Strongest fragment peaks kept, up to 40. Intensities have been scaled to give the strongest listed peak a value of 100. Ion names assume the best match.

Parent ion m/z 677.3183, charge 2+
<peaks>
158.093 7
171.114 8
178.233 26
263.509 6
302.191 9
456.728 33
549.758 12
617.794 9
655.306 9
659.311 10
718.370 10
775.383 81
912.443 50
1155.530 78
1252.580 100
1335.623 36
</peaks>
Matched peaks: 718.370 y6; 775.383 y7 +G; 912.443 y8 +H; 456.728 y8^2; 549.758 y10^2 +GE; 1155.530 y11 +G; 1252.580 y12 +P; 158.093 y1-17; 617.794 y12-18^2; 171.114 a2
Rank 1: TPGGEHGGQWTAR - 0.99
PTMs: none | Intensity explained: 80% | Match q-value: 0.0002 | Source protein: Mannosyl-oligosaccharide glucosidase (LOC113492303, A0A7E5VB83) | Protein positions: 165-177 | Species: Trichoplusia ni | Residues the ladder does not order: G4-E5, G8-R13

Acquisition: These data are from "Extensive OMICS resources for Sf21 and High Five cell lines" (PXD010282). Species in the dataset: Spodoptera frugiperda and Trichoplusia ni. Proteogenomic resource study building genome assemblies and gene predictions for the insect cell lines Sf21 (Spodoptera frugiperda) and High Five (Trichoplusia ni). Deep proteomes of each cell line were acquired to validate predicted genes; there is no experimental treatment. Sample details: strain: High Five; material: cells; extract: tryptic peptides, high pH reversed-phase prefractionated; method: MaxQuant Andromeda peak list, HCD FTMS. Protease used: trypsin. Peaks come from MaxQuant's processed lists, in which most multiply charged fragments are given as 1+.